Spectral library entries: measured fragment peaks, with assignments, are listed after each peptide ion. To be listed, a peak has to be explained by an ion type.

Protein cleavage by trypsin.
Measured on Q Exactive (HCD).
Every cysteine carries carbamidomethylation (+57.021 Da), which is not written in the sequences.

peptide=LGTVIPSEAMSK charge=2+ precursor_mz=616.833
(86.097 | 100) <imm L/I>,
(102.056 | 14) <imm E>,
(129.103 | 45) <y1-H2O>,
(130.087 | 13) <y1-NH3>,
(143.118 | 7) <a2>,
(147.113 | 22) <y1>,
(171.113 | 9) <b2>,
(234.145 | 10) <y2>,
(240.135 | 20) <internal GTV-H2O>,
(244.166 | 9) <a3>,
(254.150 | 23) <b3-H2O>,
(258.145 | 9) <internal GTV>,
(272.161 | 13) <b3>,
(296.125 | 6) <internal PSE-H2O>,
(314.134 | 6) <internal PSE>,
(343.234 | 11) <a4>,
(353.219 | 18) <b4-H2O>,
(365.186 | 7) <y3>,
(371.229 | 7) <b4>,
(385.172 | 17) <internal PSEA>,
(436.225 | 12) <y4>,
(565.266 | 6) <y5>,
(749.350 | 67) <y7>,
(862.433 | 19) <y8>
Match probability: 0.99

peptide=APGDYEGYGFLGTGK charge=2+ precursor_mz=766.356
(120.081 | 81) <imm F>,
(129.103 | 100) <y1-H2O>,
(130.087 | 21) <y1-NH3>,
(136.076 | 99) <imm Y>,
(141.103 | 46) <a2>,
(147.113 | 48) <y1>,
(169.098 | 26) <b2>,
(186.124 | 15) <y2-H2O>,
(187.108 | 16) <y2-NH3>,
(204.134 | 23) <y2>,
(216.098 | 15) <internal GTG>,
(270.109 | 72) <internal PGD>,
(305.182 | 16) <y3>,
(341.146 | 20) <b4>,
(362.204 | 34) <y4>,
(475.289 | 20) <y5>,
(679.378 | 19) <y7>,
(899.468 | 29) <y9>
Match probability: 0.99

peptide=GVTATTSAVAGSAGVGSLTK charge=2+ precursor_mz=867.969
(129.103 | 43) <a2>,
(130.086 | 11) <y1-NH3>,
(145.097 | 10) <internal TA-CO>,
(147.113 | 14) <y1>,
(157.098 | 23) <b2>,
(173.092 | 27) <internal TA>,
(183.113 | 11) <internal VT-H2O>,
(185.092 | 18) <internal TT-H2O>,
(201.124 | 15) <internal VT>,
(203.103 | 10) <internal TT>,
(240.135 | 61) <b3-H2O>,
(248.161 | 29) <y2>,
(258.145 | 44) <b3>,
(311.171 | 30) <b4-H2O>,
(315.167 | 11) <internal VAGS>,
(329.182 | 20) <b4>,
(359.192 | 12) <internal TSAV>,
(361.245 | 16) <y3>,
(412.220 | 20) <b5-H2O>,
(430.230 | 13) <b5>,
(448.277 | 24) <y4>,
(505.299 | 74) <y5>,
(513.268 | 12) <b6-H2O>,
(604.368 | 18) <y6>,
(661.389 | 61) <y7>,
(671.335 | 14) <b8-H2O>,
(732.426 | 28) <y8>,
(819.459 | 29) <y9>,
(876.480 | 83) <y10>,
(929.509 | 13) <y11-H2O>,
(947.516 | 100) <y11>,
(1046.586 | 58) <y12>,
(1117.624 | 30) <y13>,
(1204.656 | 33) <y14>,
(1305.702 | 23) <y15>,
(1406.750 | 13) <y16>,
(1407.756 | 14) <y16 isotope>
Match probability: 0.99

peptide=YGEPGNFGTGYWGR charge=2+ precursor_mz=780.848
(120.081 | 25) <imm F>,
(127.087 | 8) <internal PG-CO>,
(136.076 | 62) <imm Y>,
(155.082 | 27) <internal PG>,
(158.093 | 6) <y1-NH3>,
(159.092 | 9) <imm W>,
(175.119 | 23) <y1>,
(177.102 | 9) <internal FG-CO>,
(187.072 | 8) <internal GE>,
(193.098 | 11) <a2>,
(205.097 | 14) <internal FG>,
(209.092 | 6) <internal EP-H2O>,
(221.092 | 41) <b2>,
(227.103 | 7) <internal EP>,
(232.141 | 18) <y2>,
(269.125 | 43) <internal PGN>,
(350.135 | 9) <b3>,
(401.195 | 7) <y3-NH3>,
(416.194 | 7) <internal PGNF>,
(418.221 | 18) <y3>,
(581.283 | 6) <y4>,
(597.773 | 8) <y11-NH3(2+)>,
(606.284 | 17) <y11(2+)>,
(638.306 | 29) <y5>,
(739.353 | 26) <y6>,
(796.375 | 100) <y7>,
(943.443 | 53) <y8>,
(1040.463 | 6) <y9-NH3>,
(1057.487 | 25) <y9>,
(1097.482 | 9) <y10-NH3>,
(1114.508 | 48) <y10>,
(1211.561 | 64) <y11>
Match probability: 0.99